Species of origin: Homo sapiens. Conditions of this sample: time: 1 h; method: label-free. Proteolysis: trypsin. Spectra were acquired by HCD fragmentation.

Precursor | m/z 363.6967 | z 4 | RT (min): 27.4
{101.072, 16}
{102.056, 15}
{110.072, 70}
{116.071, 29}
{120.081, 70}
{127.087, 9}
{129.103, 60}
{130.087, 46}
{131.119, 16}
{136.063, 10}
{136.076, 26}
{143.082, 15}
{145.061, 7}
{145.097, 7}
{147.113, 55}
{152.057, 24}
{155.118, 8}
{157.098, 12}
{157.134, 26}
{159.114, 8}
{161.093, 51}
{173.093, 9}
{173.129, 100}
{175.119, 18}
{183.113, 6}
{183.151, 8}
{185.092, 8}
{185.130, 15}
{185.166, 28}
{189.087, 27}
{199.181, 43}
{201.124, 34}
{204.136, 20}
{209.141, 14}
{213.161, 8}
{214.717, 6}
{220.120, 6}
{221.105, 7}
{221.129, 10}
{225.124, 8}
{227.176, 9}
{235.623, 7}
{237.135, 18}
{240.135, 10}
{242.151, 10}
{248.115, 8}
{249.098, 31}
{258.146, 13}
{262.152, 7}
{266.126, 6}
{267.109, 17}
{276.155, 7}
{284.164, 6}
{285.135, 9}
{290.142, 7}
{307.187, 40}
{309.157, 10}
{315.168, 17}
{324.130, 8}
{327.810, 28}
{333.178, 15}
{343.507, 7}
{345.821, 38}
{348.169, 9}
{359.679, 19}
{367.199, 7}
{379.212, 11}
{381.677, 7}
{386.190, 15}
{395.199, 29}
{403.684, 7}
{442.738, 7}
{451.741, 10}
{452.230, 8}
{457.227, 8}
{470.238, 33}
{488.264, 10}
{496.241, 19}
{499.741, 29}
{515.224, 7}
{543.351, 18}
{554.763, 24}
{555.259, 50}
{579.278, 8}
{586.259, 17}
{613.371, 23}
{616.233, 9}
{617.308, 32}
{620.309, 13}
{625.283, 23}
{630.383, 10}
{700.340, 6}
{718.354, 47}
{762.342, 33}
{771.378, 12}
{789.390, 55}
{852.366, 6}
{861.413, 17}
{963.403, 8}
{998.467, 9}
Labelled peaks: 147.113: y1 | 276.155: y2 | 496.241: y4 | 625.283: y5 | 762.342: y6 | 381.677: y6++ | 861.413: y7 | 998.467: y8 | 499.741: y8++ | 620.309: y10++ | 213.161: b2 | 129.103: y1-H2O | 130.087: y1-NH3 | 258.146: y2-H2O | 554.763: y9-H2O++ | 555.259: y9-NH3++ | 185.166: a2 | 324.130: int. HEG | 379.212: int. LQH | 101.072: Imm-Q | 102.056: Imm-E | 110.072: Imm-H | 136.076: Imm-Y
Peptide: VLLQHVHEGYEK (prob. 98%)
Elemental formula: C66H102N18O19
Calculated monoisotopic mass: 1450.7569 Da
Precursor mass error: +0.6 ppm
Share of listed intensity explained: 30%
Cleavages seen: 8 of 11
Protein: E3 ubiquitin-protein ligase ARIH1 (ARIH1, Q9Y4X5)
Organism: Homo sapiens
Measured neutral mass: 1450.758 Da
Likely interfering peptide: TSLATFHEGK, 3+, precursor 364.19. Ions: 189.087: b2 | 204.136: y2 | 333.178: y3 | 470.238: y4 | 617.308: y5 | 718.354: y6 | 789.390: y7